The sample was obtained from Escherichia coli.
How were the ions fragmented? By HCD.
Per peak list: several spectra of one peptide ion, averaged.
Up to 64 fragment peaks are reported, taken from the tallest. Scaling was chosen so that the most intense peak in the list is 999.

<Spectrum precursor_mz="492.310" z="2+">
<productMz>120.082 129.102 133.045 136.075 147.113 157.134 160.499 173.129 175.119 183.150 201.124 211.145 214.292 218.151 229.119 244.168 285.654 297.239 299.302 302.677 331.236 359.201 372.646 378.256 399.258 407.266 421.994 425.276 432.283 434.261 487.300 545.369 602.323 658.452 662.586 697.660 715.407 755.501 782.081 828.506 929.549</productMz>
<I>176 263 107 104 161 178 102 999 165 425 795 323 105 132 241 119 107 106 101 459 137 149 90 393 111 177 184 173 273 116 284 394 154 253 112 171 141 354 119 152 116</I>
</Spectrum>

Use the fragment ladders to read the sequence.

The neutral mass of the precursor (m/z 492.310, 2+) is 982.605 Da.

y ions in order from the C-terminus, measured from water plus a proton (19.018):
y1 147.113: +128.095 = K
y2 218.151: +71.038 = A
y3 331.236: +113.085 = L/I
y4 432.283: +101.047 = T
y5 545.369: +113.086 = L/I
y6 658.452: +113.083 = L/I
y7 755.501: +97.049 = P
Interval from the last y ion to the full peptide (MH+): 228.11 = a gap, perhaps D + L/I, or E + V, or M + P

Combined: (228.11 Da)PLLTLAK. These steps give only the mass of each gap. L is written for L/I.

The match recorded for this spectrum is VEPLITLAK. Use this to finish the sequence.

- VE: calculated 228.111, observed 228.11
The peptide's calculated mass is 982.606 Da.

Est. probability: 0.99
Identified fragments: y1-H2O = 129.102; y1 = 147.113; a2 = 201.124; y2 = 218.151; b2 = 229.119; y3 = 331.236; y7^2+ = 378.256; internal ITLA = 399.258; internal PLIT = 425.276; y4 = 432.283; y8-NH3^2+ = 434.261; y5 = 545.369; y6 = 658.452; y7 = 755.501